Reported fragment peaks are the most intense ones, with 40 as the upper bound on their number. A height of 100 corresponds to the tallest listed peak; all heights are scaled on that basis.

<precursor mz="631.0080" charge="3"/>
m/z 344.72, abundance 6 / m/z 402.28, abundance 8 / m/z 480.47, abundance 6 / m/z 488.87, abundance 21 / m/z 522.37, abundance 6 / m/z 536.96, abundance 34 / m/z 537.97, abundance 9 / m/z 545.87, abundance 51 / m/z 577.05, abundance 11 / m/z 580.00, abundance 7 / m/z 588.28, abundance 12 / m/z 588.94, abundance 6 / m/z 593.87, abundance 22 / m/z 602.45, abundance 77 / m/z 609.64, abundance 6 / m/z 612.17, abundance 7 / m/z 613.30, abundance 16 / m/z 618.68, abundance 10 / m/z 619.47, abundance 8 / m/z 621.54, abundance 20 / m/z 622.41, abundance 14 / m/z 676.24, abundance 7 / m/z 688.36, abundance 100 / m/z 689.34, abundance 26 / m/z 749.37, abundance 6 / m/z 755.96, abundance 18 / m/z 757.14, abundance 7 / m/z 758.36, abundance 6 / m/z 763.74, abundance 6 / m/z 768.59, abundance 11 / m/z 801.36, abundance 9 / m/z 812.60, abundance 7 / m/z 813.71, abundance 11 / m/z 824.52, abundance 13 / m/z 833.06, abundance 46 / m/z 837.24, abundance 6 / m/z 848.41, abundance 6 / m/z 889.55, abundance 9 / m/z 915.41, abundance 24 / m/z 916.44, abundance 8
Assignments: 344.72 [y6++]; 488.87 [b9++]; 522.37 [y9++]; 536.96 [b10-H2O++]; 545.87 [b10++]; 602.45 [b11++]; 688.36 [y6]; 689.34 [y6 isotope]; 749.37 [b7]; 768.59 [y14++]; 801.36 [y7]; 833.06 [y15++]; 837.24 [b15++]; 848.41 [b8]; 889.55 [y16++]; 915.41 [y8]; 916.44 [y8 isotope]
Candidate: ILEAHANVQNLPLMEAK [very high]
Modifications: none
Calculated mass: 1890.0033 Da
Explained intensity: 65%
Cleavages seen: 9 of 16
Protein's organism: Magallana gigas
Measured neutral mass: 1890.002 Da
Order not shown by the fragments: A4-N7, P12-E15, A16-K17

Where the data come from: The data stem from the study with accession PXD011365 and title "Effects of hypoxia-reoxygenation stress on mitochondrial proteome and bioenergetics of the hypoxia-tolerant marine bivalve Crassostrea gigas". Biological source: Magallana gigas. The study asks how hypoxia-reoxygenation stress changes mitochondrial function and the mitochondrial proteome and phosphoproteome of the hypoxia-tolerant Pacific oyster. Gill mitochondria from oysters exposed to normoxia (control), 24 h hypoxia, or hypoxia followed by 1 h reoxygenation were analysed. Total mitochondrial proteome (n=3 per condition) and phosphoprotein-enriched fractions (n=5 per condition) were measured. The sample: material: gill mitochondria; extract: phosphoprotein-enriched mitochondrial proteins. Protein digestion was performed with trypsin. Fragment tolerance: 0.5 m/z.